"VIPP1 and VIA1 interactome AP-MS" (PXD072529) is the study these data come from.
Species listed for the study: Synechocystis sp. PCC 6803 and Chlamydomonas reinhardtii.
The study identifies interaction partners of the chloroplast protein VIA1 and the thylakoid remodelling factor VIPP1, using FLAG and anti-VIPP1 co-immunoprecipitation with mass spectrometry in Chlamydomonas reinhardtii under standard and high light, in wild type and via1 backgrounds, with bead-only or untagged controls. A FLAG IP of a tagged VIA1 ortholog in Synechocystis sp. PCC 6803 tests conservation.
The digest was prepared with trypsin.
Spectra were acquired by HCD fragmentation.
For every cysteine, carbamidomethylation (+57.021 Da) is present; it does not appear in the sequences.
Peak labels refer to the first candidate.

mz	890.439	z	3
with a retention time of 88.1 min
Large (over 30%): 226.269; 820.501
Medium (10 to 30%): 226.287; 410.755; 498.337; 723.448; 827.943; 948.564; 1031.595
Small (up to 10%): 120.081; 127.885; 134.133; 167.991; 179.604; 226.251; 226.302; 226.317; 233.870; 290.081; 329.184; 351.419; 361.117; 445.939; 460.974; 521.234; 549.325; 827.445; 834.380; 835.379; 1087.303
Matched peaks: y4 at 498.34; y6 at 723.45; y7 at 820.50; y7^2 at 410.76; y8 at 948.56; y15^2 at 827.45; y9-64 at 1031.60; int(CEA) at 361.12; immonium F at 120.08
Sequence: LSCEAPEAGTPGGSFLM(ox)QPPQPILR 60%